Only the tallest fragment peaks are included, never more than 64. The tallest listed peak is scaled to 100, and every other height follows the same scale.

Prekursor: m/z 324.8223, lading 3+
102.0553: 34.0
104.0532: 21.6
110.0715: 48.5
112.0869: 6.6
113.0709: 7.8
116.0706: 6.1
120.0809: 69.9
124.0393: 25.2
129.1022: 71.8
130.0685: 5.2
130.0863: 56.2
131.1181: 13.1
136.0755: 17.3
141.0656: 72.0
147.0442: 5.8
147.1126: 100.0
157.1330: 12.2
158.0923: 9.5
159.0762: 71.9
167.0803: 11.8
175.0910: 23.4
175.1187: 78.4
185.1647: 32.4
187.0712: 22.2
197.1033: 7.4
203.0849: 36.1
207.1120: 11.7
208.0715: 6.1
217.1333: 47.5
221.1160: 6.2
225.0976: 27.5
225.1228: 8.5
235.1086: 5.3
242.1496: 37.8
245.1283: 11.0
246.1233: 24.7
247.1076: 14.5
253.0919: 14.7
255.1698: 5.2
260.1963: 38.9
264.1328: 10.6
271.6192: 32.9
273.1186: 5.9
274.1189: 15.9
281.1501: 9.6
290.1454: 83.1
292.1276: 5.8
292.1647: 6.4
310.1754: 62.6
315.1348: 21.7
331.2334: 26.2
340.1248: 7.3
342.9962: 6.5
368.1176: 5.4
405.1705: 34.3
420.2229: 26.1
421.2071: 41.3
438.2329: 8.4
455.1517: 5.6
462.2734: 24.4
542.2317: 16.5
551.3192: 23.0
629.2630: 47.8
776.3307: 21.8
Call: VPFSHDDR
Chance of being right: 99%
Modified residues: none
Theoretical neutral mass: 971.4461 Da
Error: -1.0 ppm
Explained intensity: 30%
Bonds covered: 6 of 7
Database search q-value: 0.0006
Protein's organism: Drosophila melanogaster
Measured neutral mass: 971.445 Da
Fragment assignments:
110.0715 → imm(H)
112.0869 → imm(R-NH3)
120.0809 → imm(F)
158.0923 → y1-NH3
175.1187 → y1
271.6192 → y4²⁺
273.1186 → y2-NH3
290.1454 → y2
315.1348 → y5²⁺
340.1248 → int(SHD)
368.1176 → int(HDD)
405.1705 → y3
455.1517 → int(SHDD)
542.2317 → y4
629.2630 → y5
776.3307 → y6

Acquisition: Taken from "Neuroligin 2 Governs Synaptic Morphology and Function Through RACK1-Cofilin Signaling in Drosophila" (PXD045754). Species: Drosophila melanogaster. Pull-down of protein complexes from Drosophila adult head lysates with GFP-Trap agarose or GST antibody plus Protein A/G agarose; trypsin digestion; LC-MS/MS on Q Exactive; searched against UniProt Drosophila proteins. Experimental condition: extract: affinity pull-down. Proteins were digested with trypsin. Setup: Q Exactive, HCD.